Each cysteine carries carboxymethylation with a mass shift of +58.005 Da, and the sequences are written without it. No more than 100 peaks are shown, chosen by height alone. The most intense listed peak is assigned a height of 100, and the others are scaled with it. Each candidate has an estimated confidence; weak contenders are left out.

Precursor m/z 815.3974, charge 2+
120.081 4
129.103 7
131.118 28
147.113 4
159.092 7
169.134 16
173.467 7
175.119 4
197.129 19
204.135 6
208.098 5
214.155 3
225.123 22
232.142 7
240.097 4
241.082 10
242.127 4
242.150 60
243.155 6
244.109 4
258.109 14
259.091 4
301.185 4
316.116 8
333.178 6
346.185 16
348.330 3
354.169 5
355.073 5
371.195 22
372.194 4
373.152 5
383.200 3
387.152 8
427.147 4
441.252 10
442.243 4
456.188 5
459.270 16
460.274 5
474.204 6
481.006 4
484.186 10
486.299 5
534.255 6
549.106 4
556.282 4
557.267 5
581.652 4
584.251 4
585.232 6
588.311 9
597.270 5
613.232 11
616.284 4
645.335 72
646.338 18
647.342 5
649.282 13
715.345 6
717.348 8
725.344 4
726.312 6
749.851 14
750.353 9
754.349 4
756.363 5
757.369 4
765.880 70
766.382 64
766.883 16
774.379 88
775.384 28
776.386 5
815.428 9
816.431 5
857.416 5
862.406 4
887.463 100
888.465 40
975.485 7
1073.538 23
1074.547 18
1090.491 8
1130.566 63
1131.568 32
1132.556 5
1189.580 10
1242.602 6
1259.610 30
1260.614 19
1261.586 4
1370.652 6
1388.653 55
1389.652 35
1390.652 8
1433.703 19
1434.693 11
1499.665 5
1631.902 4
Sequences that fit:
- LQEEGWLEGELNGR: 99%
Chemical formula: C70H108N20O25
Monoisotopic mass: 1628.7794 Da
Mass error: +0.5 ppm
Explained intensity: 64%
Species: Homo sapiens
Interpreted peaks: 159.092 is imm. W, 175.119 is y1, 214.155 is a2, 225.123 is b2-NH3, 232.142 is y2, 240.097 is int(QE-H2O), 242.150 is b2, 243.155 is b2 isotope, 244.109 is int(GW), 258.109 is int(QE), 316.116 is int(EEG), 346.185 is y3, 354.169 is b3-NH3, 371.195 is b3, 372.194 is b3 isotope, 373.152 is int(EGW), 387.152 is int(QEE), 442.243 is y4-NH3, 459.270 is y4, 460.274 is y4 isotope, 588.311 is y5, 645.335 is y6, 646.338 is y6 isotope, 647.342 is y6 2nd isotope, 726.312 is b6-NH3, 749.851 is y13-H2O++, 750.353 is y13-H2O++ isotope, 756.363 is y7-H2O, 757.369 is y7-H2O isotope, 774.379 is y7, 775.384 is y7 isotope, 776.386 is y7 2nd isotope, 887.463 is y8, 888.465 is y8 isotope, 1073.538 is y9, 1074.547 is y9 isotope, 1130.566 is y10, 1131.568 is y10 isotope, 1259.610 is y11, 1260.614 is y11 isotope, 1370.652 is y12-H2O, 1388.653 is y12, 1389.652 is y12 isotope, 1390.652 is y12 2nd isotope

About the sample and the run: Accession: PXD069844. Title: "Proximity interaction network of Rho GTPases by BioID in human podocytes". The sample under study is from Homo sapiens. Sample conditions: material: immortalized podocytes, streptavidin pulldown; treatment: BioID bait Cdc42; genotype: wild type. The digestion used trypsin. These spectra were measured on Orbitrap Fusion.